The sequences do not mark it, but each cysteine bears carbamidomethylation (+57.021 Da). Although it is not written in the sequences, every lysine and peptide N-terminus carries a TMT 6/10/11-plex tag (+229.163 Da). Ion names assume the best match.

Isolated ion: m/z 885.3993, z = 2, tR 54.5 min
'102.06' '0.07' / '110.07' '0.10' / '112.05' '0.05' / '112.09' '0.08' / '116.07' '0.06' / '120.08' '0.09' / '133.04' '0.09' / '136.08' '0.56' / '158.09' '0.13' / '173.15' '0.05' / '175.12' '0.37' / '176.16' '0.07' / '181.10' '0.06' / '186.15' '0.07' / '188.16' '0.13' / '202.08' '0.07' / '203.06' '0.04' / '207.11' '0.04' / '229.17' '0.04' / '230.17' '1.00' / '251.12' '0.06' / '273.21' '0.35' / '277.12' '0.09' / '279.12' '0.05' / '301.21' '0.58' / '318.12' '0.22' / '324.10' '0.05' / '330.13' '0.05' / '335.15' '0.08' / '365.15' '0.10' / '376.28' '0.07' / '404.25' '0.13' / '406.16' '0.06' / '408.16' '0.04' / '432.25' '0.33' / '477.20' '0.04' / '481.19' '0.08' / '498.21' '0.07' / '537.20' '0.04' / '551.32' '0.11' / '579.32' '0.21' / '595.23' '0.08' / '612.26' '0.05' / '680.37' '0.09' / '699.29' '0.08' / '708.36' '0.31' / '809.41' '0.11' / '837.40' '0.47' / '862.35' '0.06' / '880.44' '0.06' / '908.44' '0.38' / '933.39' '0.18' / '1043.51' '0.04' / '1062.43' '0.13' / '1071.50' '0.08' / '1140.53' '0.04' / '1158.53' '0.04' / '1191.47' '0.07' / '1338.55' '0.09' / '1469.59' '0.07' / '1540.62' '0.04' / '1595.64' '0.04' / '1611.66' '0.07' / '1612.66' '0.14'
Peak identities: y1 (175.12), y2 (335.15), y3 (498.21), y4 (612.26), y5 (699.29), y6 (862.35), y7 (933.39), y8 (1062.43), y9 (1191.47), y10 (1338.55), y11 (1469.59), b1 (301.21), b2 (432.25), b3 (579.32), b4 (708.36), b5 (837.40), b6 (908.44), b7 (1071.50), b8 (1158.53), y1-NH3 (158.09), y2-NH3 (318.12), y3-NH3 (481.19), y4-NH3 (595.23), b8-H2O (1140.53), a1 (273.21), a2 (404.25), a3 (551.32), a4 (680.37), a5 (809.41), a6 (880.44), a7 (1043.51), internal-SN (202.08), internal-MF-CO (251.12), internal-FE (277.12), internal-MF (279.12), internal-YC (324.10), internal-EEA (330.13), internal-YSN (365.15), internal-FEE (406.16), internal-MFE (408.16), internal-FEEA (477.20), internal-MFEE (537.20), E immonium (102.06), R-NH3 immonium (112.09), F immonium (120.08), C(cam) immonium (133.04), Y immonium (136.08), tag ion (230.17)
ID: AMFEEAYSNYCR
Reliability: very strong, 99%
Elemental formula: C74[13C]4H113N18[15N]O24S2; Monoisotopic mass: 1768.7752 Da; Share of listed intensity explained: 88%; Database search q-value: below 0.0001; From protein: Atypical kinase COQ8A, mitochondrial (Coq8a, Q60936); Location: 628-639; Organism: Mus musculus; Order not shown by the fragments: none

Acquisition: Species of origin: Mus musculus. Conditions of this sample: material: skeletal muscle. Proteolytic enzyme: trypsin. Measured on Q Exactive HF.